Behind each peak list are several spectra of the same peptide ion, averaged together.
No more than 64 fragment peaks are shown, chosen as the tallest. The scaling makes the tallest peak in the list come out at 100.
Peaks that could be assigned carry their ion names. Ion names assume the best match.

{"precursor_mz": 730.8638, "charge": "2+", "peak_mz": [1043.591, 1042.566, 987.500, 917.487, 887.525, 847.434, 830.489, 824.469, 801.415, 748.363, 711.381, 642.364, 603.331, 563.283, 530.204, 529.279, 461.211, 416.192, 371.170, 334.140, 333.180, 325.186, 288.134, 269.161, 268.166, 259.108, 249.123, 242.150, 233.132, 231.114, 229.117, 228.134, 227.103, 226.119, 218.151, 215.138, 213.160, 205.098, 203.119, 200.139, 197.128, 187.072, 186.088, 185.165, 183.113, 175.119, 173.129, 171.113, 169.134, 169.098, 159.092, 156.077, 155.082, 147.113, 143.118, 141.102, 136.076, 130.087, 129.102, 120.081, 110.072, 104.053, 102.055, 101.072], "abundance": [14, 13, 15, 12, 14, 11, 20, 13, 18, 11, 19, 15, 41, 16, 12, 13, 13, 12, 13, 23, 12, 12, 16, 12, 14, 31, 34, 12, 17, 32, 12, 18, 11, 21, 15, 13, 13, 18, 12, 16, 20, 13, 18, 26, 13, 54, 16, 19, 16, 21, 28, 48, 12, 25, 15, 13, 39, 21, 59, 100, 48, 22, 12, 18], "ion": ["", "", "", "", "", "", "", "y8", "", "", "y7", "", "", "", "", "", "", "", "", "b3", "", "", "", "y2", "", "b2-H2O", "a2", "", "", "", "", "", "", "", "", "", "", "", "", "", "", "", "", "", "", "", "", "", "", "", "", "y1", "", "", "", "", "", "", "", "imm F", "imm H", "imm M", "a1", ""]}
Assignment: EFGMTAIANGISLH
Assignment confidence: 0.90
Formula: C64H101N17O20S
Calculated monoisotopic mass: 1459.7129 Da
Bonds covered: 5 of 13
Stretches of unproven order: E1-G3, M4-A6, A8-S12

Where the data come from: Sample organism: Escherichia coli. Fragmentation type: HCD.